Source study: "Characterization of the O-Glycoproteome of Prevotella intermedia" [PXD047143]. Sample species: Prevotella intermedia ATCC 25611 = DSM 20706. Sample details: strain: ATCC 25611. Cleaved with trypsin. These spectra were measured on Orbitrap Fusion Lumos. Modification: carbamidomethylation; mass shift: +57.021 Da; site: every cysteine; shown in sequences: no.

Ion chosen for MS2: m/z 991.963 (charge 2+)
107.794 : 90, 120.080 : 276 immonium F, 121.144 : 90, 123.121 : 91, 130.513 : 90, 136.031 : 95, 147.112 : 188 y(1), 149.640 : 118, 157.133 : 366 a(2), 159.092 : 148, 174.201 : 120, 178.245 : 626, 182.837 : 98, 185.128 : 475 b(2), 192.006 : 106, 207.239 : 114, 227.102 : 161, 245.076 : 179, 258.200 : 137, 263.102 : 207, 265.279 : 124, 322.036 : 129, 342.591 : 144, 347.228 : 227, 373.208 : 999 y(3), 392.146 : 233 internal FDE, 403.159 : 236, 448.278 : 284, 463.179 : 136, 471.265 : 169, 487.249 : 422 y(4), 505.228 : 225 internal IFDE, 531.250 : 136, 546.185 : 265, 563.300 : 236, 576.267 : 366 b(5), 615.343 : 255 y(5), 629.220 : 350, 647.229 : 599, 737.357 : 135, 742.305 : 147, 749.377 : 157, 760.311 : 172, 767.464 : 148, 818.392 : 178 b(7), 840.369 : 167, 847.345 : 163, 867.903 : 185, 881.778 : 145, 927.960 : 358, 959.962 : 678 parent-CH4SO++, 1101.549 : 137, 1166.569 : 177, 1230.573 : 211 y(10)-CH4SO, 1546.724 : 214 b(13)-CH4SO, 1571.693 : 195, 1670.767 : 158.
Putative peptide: AIFDELEQM[+15.9949]M[+15.9949]QKNPEK
Chance of being right: 90%
Modified residues: oxidation on M9 and oxidation on M10
Elemental formula: C84H135N21O30S2
Calculated mass: 1981.9125 Da